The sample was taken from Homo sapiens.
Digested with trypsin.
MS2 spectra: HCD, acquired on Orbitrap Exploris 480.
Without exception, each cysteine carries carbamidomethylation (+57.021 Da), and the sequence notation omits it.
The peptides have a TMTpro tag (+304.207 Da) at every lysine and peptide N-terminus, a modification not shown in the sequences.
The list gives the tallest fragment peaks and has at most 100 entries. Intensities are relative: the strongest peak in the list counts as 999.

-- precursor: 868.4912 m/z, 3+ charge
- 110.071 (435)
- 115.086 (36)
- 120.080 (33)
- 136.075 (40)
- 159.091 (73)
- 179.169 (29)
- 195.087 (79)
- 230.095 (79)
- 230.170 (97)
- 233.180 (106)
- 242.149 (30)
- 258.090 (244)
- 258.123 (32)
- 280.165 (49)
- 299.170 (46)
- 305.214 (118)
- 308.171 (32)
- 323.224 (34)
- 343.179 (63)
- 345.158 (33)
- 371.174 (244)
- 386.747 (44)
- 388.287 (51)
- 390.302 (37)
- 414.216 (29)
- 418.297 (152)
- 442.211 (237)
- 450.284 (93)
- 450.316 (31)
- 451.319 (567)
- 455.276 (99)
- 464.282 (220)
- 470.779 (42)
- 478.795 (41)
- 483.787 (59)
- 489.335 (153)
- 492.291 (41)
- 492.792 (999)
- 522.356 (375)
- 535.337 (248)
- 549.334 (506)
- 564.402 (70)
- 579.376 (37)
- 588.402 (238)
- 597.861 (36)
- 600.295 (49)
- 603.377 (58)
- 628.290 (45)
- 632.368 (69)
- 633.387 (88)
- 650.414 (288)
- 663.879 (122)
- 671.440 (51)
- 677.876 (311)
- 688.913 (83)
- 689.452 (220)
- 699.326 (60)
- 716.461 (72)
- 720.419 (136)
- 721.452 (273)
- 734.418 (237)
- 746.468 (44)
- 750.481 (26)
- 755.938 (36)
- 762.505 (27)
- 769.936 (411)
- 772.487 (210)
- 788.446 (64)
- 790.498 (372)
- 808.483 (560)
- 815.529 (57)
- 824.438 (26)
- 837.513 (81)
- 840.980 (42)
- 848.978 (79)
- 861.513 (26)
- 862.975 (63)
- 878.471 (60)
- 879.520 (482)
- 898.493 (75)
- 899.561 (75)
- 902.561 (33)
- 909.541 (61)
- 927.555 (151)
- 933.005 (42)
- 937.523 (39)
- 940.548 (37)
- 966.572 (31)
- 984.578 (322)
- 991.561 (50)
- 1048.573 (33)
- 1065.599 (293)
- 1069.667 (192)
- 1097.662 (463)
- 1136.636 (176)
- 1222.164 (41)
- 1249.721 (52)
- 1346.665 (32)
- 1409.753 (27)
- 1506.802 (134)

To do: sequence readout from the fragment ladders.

The precursor m/z of 868.4912 at charge 3+ translates to a neutral mass of 2602.452 Da.

y series, C-terminal end first, starting from the mass of water plus a proton (19.018):
y1 451.319: +432.301 = K(+304.21)
y2 522.356: +71.037 = A
y3 650.414: +128.058 = Q
y4 721.452: +71.038 = A
y5 808.483: +87.031 = S
y6 879.520: +71.037 = A
y7 1065.599: +186.079 = W
y8 1136.636: +71.037 = A
y9 1249.721: +113.085 = L/I
y10 1409.753: +160.032 = C(+57.02)
y11 1506.802: +97.049 = P
What remains between the final y ion and the whole peptide (MH+)? 1096.66 = a stretch that the mass alone does not identify

b-ion ladder, read starting at the N-terminus, from a single proton (1.007):
b1 418.297: +417.290 = L/I with the terminal +304.21
b2 489.335: +71.038 = A
b3 588.402: +99.067 = V
b4 689.452: +101.050 = T
b5 790.498: +101.046 = T
b6 927.555: +137.057 = H
b7 984.578: +57.023 = G
b8 1097.662: +113.084 = L/I

Answer: the peptide is LAVTTHGLPCLAWASAQAK, with calculated mass 2602.455 Da. The ladders do not distinguish L from I.

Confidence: confident, 99%
Peaks accounted for:
492.792	b(7)++
451.319	y(1)
808.483	y(5)
549.334	b(8)++
879.520	y(6)
1097.662	b(8)
110.071	Imm-H
769.936	b(12)++
522.356	y(2)
790.498	b(5)
984.578	b(7)
677.876	b(10)++
1065.599	y(7)
650.414	y(3)
721.452	y(4)
371.174	internal LPC
258.090	internal PC
588.402	b(3)
442.211	internal PCLA
734.418	b(11)++
689.452	b(4)
464.282	b(6)++
772.487	b(5)-H2O
1069.667	a(8)
1136.636	y(8)
489.335	b(2)
418.297	b(1)
927.555	b(6)
1506.802	y(11)
305.214	intact tag
455.276	b(6)-H2O++
633.387	y(3)-NH3
195.087	internal HG
230.095	internal PC-CO
898.493	b(14)++
899.561	a(6)
159.091	Imm-W
862.975	b(13)++
909.541	b(6)-H2O
699.326	internal PCLAWA
483.787	b(7)-H2O++
1249.721	y(9)
671.440	b(4)-H2O
628.290	internal PCLAW
933.005	b(15)-H2O++
390.302	a(1)
597.861	b(9)++
1048.573	y(7)-NH3
345.158	internal CLA
308.171	internal HGL
258.123	internal AW
966.572	b(7)-H2O
762.505	a(5)
1409.753	y(10)
861.513	y(6)-H2O